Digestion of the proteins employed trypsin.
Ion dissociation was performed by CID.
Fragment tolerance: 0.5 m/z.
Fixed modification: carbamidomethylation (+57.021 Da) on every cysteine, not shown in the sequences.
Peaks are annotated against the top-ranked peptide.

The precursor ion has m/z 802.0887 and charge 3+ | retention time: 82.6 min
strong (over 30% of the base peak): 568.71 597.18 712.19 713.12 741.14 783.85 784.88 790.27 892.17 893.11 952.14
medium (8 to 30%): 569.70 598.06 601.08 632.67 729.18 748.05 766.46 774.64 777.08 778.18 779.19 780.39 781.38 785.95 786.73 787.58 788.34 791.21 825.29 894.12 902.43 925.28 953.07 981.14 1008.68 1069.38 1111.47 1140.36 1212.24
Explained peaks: 568.71 is y11++, 597.18 is y12++ +G, 632.67 is y13++ +A, 781.38 is y16++ +ILA, 902.43 is y19++ +GAN, 952.14 is y20++ +V, 1008.68 is y21++ +I, 748.05 is b16-H2O++ or y7+, 892.17 is y9+ or b20-H2O++
Interpretation: AIGFIVGANILAAGPFSGGSM[+15.9949]NPAR
Certainty: strong
Next best: n/a
Modifications: oxidation on M21
Theoretical neutral mass: 2403.2369 Da
Bonds covered: 7 of 24
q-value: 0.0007
Observed mass: 2403.244 Da
Specificity: one end was not made by the enzyme
Order not fixed by the main ion series: A1-F4, G7-N9, I10-A12, P15-R25